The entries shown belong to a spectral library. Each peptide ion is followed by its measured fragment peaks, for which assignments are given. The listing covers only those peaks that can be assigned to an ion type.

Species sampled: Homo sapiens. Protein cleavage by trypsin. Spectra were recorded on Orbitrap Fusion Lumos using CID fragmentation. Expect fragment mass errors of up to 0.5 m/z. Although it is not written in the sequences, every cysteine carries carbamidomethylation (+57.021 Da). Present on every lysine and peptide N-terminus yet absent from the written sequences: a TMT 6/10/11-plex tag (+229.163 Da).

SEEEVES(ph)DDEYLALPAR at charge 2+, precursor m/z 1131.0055
343.2 18 y3
446.2 16 b2
575.2 28 b3
704.2 53 b4
775.3 17 a5
803.3 72 b5
932.4 100 y8
1047.5 57 y9
1048.6 19 y9+i
1116.4 46 b8-H3PO4
1117.3 33 b8-H3PO4+i
1214.2 29 b8
1231.5 82 y11-H3PO4
1360.6 70 y12-H3PO4 or b10-H3PO4
1459.7 40 y13-H3PO4
1588.7 17 y14-H3PO4
1717.7 23 y15-H3PO4
1820.8 48 b14-H3PO4
Probability: 99%

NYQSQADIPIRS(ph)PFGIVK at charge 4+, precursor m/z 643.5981
376.3 10 y1
377.3 1 y1+i
461.3 9 b6²⁺
475.2 32 y2
476.3 4 y2+i
519.0 15 b7²⁺
575.5 18 b8²⁺
627.5 100 y4-H2O
635.0 8 b3
663.0 8 y10-H3PO4²⁺
712.1 72 y10²⁺
768.6 4 y11²⁺
826.0 11 y12²⁺
861.5 4 y13²⁺
943.6 2 b15-H3PO4²⁺
992.8 17 b15²⁺
1036.3 8 b7
1037.5 5 b7+i
1149.5 3 b8
1150.7 1 b8+i
Probability: 99%

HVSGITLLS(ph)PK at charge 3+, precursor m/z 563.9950
237.3 5 y2²⁺
271.8 8 y3-H3PO4²⁺
328.4 29 y4-H3PO4²⁺
362.3 9 b5²⁺
376.4 16 y1
377.4 18 y4²⁺
385.0 7 y5-H3PO4²⁺
403.9 85 b6-H2O²⁺
412.9 43 b6²⁺
433.9 16 y5²⁺
435.5 10 y6-H3PO4²⁺
460.4 100 b7-H2O²⁺
466.2 7 b2
469.5 81 b7²⁺
473.4 77 y2
474.4 9 y2+i
484.5 13 y6²⁺
516.9 12 b8-H2O²⁺
541.1 5 y7²⁺
542.3 10 y3-H3PO4
553.4 6 b3
608.9 8 b10-H3PO4²⁺
610.4 8 b4
622.4 6 y3-H2O
640.3 52 y3
655.4 36 y4-H3PO4
656.4 4 y4-H3PO4+i
723.3 22 b5
753.3 19 y4
768.4 8 y5-H3PO4
806.4 8 b6-H2O
824.3 18 b6
825.5 4 b6+i
869.6 3 y6-H3PO4
937.6 24 b7
Probability: 99%